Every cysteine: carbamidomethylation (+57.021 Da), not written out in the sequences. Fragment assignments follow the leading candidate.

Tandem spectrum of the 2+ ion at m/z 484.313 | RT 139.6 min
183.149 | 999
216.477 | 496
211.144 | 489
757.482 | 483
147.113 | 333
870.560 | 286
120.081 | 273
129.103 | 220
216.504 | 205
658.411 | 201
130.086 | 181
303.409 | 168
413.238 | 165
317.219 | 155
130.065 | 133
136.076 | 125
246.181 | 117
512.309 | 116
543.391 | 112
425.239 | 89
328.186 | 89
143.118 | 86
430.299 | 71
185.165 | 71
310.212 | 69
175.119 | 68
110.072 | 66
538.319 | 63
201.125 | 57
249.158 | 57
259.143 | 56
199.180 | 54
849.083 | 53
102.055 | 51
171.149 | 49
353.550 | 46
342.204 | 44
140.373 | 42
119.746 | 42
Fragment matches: y1-H2O+ (129.103) | y1-NH3+ (130.086) | y1+ (147.113) | a2+ (183.149) | b2+ (211.144) | y2+ (246.181) | b3+ (310.212) | y3+ (317.219) | internal LVD (328.186) | internal DLL (342.204) | internal DLLA (413.238) | b4+ (425.239) | y4+ (430.299) | b5+ (538.319) | y5+ (543.391) | y6+ (658.411) | y7+ (757.482) | y8+ (870.560)
Peptide call: PLVDLLAVK
Chance of being right: 99%
PTMs: none | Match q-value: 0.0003 | Protein: Sodium/hydrogen exchanger 1 (SLC9A1, P19634) | Protein's organism: Homo sapiens | Measured neutral mass: 966.611 Da

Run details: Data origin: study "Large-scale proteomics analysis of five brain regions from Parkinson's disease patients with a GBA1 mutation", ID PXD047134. Taxon: Homo sapiens. Conditions of this sample: material: brain tissue; clinical group: idiopathic Parkinson's disease. The protein sample was treated with trypsin for digestion. How were the spectra acquired? On Q Exactive HF, using HCD.